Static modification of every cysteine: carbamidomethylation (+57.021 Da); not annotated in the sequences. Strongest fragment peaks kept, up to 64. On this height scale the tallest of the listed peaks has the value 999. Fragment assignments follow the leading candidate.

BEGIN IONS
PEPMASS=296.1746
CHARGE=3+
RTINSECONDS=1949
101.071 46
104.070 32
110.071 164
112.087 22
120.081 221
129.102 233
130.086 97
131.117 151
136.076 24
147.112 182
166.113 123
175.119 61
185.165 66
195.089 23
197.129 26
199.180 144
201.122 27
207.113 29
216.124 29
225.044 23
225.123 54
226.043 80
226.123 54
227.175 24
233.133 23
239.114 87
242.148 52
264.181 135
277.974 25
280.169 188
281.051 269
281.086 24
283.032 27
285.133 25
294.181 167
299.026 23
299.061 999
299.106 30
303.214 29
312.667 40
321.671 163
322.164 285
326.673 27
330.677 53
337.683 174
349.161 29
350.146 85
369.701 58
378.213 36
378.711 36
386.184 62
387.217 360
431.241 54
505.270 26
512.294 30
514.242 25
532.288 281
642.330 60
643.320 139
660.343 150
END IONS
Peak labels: y1 147.112 | y2 294.181 | y3 431.241 | y3++ 216.124 | y4 532.288 | y5 660.343 | y5++ 330.677 | y6++ 387.217 | b2 227.175 | y1-H2O 129.102 | y1-NH3 130.086 | y5-H2O 642.330 | y5-NH3 643.320 | y5-H2O++ 321.671 | y5-NH3++ 322.164 | y6-H2O++ 378.213 | a2 199.180 | internal TH 239.114 | internal LQ 242.148 | internal HF 285.133 | internal THF 386.184 | internal QTHF 514.242 | immonium Q 101.071 | immonium H 110.071 | immonium F 120.081
Rank 1: LLQTHFK
Certainty: very strong
PTMs: none | Monoisotopic mass: 885.5072 Da | Mass error: -5.9 ppm | Intensity explained: 51% | Backbone bonds with an ion: 6 of 6 | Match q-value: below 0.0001 | Measured neutral mass: 885.502 Da

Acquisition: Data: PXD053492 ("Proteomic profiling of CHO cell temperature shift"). The sample is from Cricetulus griseus. Recorded for this sample: strain: CHO-K1 (monoclonal antibody producing); material: cells; medium: SFM-II; treatment: 37 °C (no shift). The sample was digested using trypsin. MS instrument: Orbitrap Eclipse | fragmentation: HCD.